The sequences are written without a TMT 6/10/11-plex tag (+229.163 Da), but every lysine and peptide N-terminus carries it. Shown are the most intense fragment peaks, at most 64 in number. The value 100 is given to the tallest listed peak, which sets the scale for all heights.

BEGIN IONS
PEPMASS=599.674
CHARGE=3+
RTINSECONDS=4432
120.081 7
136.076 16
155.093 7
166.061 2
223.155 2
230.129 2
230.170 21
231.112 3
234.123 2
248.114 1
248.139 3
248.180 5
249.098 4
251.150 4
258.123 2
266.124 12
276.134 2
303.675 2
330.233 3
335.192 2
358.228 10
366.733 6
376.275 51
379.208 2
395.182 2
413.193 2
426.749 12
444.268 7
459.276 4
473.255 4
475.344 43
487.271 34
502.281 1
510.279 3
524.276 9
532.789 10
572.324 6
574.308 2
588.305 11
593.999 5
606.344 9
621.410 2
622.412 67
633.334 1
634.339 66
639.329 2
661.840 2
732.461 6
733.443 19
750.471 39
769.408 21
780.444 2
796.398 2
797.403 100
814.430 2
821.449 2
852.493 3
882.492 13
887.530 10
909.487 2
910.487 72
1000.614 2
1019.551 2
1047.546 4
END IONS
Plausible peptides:
1. QEFYLHQFVK, 0.99
Chemical formula: C81[13C]8H131N17[15N]2O20
Backbone bonds with an ion: 9 of 9
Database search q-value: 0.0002
Protein match: alpha-glucosidase (Mal-A5, Q5U124)
Organism: Drosophila melanogaster
Residues the ladder does not order: none
Peaks accounted for: 120.081 immonium F; 136.076 immonium Y; 223.155 int LH-CO; 230.170 intact tag; 248.139 int QF-CO; 251.150 int LH; 266.124 int HQ; 276.134 int QF; 330.233 a1; 358.228 b1; 376.275 y1; 379.208 int LHQ; 413.193 int HQF; 444.268 y5^2; 459.276 a2; 475.344 y2; 487.271 b2; 524.276 b6^2; 588.305 b7^2; 593.999 p-NH3^3; 606.344 a3; 622.412 y3; 634.339 b3; 661.840 b8^2; 732.461 y4-H2O; 733.443 y4-NH3; 750.471 y4; 769.408 a4; 797.403 b4; 882.492 a5; 887.530 y5; 910.487 b5; 1000.614 y6; 1019.551 a6; 1047.546 b6

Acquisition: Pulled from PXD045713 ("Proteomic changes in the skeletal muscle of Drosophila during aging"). The specimen is from Drosophila melanogaster. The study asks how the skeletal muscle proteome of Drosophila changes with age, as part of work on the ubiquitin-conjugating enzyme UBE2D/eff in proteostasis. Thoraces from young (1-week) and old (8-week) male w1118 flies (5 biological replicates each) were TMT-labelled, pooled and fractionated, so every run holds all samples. Experimental condition: run type: fraction series; strain: w1118; material: thorax (skeletal muscle), male; mixed conditions: age 1 week and 8 weeks; fraction: 2. Enzyme used for proteolysis: trypsin. The peptide ions were fragmented by HCD; the mass spectrometer was Orbitrap Fusion.